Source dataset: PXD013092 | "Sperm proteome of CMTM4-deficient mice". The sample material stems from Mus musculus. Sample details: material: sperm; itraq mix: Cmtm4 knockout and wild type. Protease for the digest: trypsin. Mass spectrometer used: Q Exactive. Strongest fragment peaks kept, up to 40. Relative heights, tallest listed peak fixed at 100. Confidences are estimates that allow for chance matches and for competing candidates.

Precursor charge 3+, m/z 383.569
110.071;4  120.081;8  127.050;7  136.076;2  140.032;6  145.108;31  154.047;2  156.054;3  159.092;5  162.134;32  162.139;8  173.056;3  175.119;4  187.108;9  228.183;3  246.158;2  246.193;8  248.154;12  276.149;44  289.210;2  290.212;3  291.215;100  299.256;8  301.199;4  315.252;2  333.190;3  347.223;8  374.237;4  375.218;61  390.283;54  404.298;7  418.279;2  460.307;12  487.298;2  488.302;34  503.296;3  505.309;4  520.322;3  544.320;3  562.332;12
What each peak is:
- 291.215: y1
- 375.218: b2
- 390.283: y2
- 276.149: b1
- 488.302: b3
- 145.108: whole tag
- 460.307: a3
- 248.154: a1
- 562.332: y4
- 347.223: a2
- 505.309: y3
- 173.056: internal-GD
- 544.320: y4-H2O
- 487.298: y3-H2O
Assignment: [iTRAQ4plex]-MVLVGDVK[iTRAQ4plex] [99%]
Monoisotopic mass: 1147.6879 Da | Backbone bonds with an ion: 7 of 7 | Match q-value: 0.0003